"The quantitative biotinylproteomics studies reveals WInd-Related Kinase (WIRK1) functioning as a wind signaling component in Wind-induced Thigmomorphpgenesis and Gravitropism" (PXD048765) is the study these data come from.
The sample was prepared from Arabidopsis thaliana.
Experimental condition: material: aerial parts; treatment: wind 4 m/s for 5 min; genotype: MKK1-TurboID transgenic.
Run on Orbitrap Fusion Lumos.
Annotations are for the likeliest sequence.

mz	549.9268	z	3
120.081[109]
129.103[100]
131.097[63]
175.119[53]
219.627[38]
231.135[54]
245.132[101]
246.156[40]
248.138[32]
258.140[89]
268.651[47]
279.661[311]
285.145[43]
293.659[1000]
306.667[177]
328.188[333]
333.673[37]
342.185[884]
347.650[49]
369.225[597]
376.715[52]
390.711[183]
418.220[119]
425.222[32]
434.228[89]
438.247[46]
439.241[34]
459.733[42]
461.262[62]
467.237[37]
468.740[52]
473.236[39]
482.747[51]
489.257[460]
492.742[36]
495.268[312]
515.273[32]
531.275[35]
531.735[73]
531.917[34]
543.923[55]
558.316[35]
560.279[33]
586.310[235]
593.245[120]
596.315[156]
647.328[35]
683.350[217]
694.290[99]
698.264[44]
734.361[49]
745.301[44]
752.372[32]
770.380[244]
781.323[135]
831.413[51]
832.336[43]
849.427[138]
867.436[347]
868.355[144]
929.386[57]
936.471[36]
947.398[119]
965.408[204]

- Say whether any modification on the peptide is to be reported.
  Yes, the peptide bears phosphorylation on S12.

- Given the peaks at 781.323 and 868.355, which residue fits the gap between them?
  That is a gap of 87.032, so it matches serine (S) (residue mass 87.032).

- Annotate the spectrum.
  175.119 is y1, 369.225 is y3, 593.245 is y5, 694.290 is y6, 347.650 is y6++, 781.323 is y7, 868.355 is y8, 965.408 is y9, 531.735 is y10++, 418.220 is b3, 489.257 is b4, 245.132 is b4++, 586.310 is b5, 293.659 is b5++, 342.185 is b6++, 390.711 is b7++, 434.228 is b8++, 438.247 is y4-H3PO4, 219.627 is y4-H3PO4++, 495.268 is y5-H3PO4, 248.138 is y5-H3PO4++, 596.315 is y6-H3PO4, 770.380 is y8-H3PO4, 947.398 is y9-H2O, 482.747 is y10-H3PO4++, 531.275 is y11-H3PO4++, 285.145 is b5-NH3++, 333.673 is b6-NH3++, 425.222 is b8-H2O++, 936.471 is b9-H2O, 468.740 is b9-H2O++, 461.262 is a4, 558.316 is a5, 543.923 is p-H2O+++, 439.241 is int(NRAP), 120.081 is Imm-F

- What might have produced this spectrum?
  FNRAPPPSSTGS(+79.97)PPR
Est. probability: 99%

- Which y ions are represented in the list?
  y1, y3, y5, y6, y7, y8, y9 and y10.

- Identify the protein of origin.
  DEAD-box ATP-dependent RNA helicase 14 (RH14, Q8H136), residues 594 to 608.

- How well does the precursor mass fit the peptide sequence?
  Error in ppm: +1.2 (calculated m/z 549.9261).

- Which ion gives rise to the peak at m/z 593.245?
  The peak at m/z 593.245 is y5: the last 5 residues (GSPPR), charge 1+.